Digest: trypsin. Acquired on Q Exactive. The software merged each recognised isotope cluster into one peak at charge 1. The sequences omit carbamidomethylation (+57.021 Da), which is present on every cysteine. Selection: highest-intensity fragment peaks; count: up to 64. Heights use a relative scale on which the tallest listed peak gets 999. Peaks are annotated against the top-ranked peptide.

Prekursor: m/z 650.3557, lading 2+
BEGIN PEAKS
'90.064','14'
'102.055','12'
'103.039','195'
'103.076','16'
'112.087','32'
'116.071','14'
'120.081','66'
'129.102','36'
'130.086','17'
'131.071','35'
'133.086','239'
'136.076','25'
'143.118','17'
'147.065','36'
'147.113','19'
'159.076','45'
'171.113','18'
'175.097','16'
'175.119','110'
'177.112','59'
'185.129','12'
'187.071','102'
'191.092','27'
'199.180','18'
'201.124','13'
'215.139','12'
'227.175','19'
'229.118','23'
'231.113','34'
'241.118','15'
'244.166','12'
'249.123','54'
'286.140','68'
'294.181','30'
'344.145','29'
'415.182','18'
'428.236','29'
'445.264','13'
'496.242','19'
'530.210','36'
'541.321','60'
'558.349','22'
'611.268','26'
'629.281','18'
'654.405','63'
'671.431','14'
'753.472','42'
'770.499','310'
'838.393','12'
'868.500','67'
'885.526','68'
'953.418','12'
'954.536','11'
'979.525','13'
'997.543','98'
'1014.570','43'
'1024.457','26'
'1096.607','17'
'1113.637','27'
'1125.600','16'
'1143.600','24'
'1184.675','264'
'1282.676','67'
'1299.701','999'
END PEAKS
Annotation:
m/z 175.119: y1
m/z 445.264: y3
m/z 558.349: y4
m/z 671.431: y5
m/z 770.499: y6
m/z 885.526: y7
m/z 1014.570: y8
m/z 1113.637: y9
m/z 1184.675: y10
m/z 187.071: b2
m/z 286.140: b3
m/z 415.182: b4
m/z 530.210: b5
m/z 629.281: b6
m/z 1125.600: b10
m/z 428.236: y3-NH3
m/z 541.321: y4-NH3
m/z 654.405: y5-NH3
m/z 753.472: y6-NH3
m/z 868.500: y7-NH3
m/z 997.543: y8-NH3
m/z 1096.607: y9-NH3
m/z 611.268: b6-H2O
m/z 159.076: a2
m/z 1299.701: parent
m/z 143.118: int. AV-CO
m/z 171.113: int. AV
m/z 199.180: int. IL-CO
m/z 201.124: int. VE-CO
m/z 227.175: int. IL
m/z 229.118: int. VE
m/z 344.145: int. VED
m/z 102.055: Imm-E
m/z 112.087: Imm-R-NH3
Best hit: DAVEDVILNRR (secure, 99%)
PTMs: none | Elemental formula: C54H94N18O19 | Share of listed intensity explained: 70% | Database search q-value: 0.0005 | Order taken from the database: N9-R10